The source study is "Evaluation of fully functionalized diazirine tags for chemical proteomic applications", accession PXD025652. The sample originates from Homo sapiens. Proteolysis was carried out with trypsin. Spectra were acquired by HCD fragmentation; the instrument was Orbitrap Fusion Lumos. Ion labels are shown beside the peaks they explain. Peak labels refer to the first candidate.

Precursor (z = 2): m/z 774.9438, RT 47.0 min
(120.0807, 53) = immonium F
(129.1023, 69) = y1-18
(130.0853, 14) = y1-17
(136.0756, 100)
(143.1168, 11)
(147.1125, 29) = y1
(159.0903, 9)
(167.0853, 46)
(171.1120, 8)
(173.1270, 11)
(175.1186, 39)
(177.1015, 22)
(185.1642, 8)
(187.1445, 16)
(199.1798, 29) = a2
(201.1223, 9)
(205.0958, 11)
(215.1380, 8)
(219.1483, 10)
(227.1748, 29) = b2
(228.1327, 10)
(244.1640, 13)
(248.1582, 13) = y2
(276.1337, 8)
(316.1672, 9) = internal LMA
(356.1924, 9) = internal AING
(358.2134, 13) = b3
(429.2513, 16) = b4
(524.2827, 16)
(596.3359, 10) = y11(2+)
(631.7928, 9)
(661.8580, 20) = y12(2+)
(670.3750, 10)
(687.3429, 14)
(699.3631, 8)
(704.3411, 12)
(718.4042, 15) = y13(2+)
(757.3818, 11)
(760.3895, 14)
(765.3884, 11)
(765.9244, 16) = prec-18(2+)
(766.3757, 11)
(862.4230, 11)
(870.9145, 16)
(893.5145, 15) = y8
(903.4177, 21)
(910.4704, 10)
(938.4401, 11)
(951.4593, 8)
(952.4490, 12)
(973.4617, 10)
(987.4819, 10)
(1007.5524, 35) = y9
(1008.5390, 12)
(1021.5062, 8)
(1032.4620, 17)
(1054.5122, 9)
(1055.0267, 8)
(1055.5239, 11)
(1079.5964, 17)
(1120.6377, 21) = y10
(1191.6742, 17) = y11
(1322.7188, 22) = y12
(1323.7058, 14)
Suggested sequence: ILMAINGKVFDVTK (secure)
Calculated mass: 1547.8745 Da; Precursor error: -1.0 ppm; Share of listed intensity explained: 41%; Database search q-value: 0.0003; Observed mass: 1547.873 Da